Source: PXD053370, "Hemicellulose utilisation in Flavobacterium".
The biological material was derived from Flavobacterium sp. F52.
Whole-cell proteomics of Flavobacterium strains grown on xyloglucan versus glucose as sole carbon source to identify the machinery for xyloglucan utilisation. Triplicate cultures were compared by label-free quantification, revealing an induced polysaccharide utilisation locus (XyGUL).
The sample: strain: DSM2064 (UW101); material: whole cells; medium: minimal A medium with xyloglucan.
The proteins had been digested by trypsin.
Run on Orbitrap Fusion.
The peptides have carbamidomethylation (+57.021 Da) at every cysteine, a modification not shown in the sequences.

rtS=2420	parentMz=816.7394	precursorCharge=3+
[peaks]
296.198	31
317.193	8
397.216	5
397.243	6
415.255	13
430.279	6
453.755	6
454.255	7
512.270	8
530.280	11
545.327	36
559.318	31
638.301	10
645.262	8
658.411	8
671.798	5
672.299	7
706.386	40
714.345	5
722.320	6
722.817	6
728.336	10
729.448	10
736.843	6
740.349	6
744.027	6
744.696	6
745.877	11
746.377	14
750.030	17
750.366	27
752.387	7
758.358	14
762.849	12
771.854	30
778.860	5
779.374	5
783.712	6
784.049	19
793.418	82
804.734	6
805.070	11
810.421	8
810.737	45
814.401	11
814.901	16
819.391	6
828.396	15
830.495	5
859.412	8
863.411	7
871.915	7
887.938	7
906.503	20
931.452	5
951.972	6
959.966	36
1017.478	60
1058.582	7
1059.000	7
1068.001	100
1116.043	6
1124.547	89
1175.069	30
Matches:
1. VTLTDGSFHPVDSDALSFELAAR, 99%
Theoretical neutral mass: 2447.1969 Da | Error: -0.2 ppm | Stretches of unproven order: P10-A15, A21-R23
Fragment ions: b3-H2O 296.198 | y3 317.193 | y7^2 397.216 | b4-H2O 397.243 | b4 415.255 | y4 430.279 | y8^2 453.755 | b5-H2O 512.270 | b5 530.280 | y5 559.318 | y6 706.386 | y14^2 745.877 | y14^2 isotope 746.377 | y21^3 750.030 | y21^3 isotope 750.366 | b15-H2O^2 762.849 | b15^2 771.854 | y22^3 783.712 | y7 793.418 | p-H2O^3 810.737 | y15^2 814.401 | y15^2 isotope 814.901 | b16-H2O^2 819.391 | b16^2 828.396 | b17^2 871.915 | y16^2 887.938 | y8 906.503 | y17^2 931.452 | y18^2 959.966 | y19^2 1017.478 | y20-H2O^2 1059.000 | y20^2 1068.001 | y21-NH3^2 1116.043 | y21^2 1124.547 | y22^2 1175.069
Likely also present: EFIHFGLTSQDINNTAIPLSTK (3+, m/z 816.09): y5 545.327 | y6 658.411 | y7 729.448 | y8 830.495 | y10 1058.582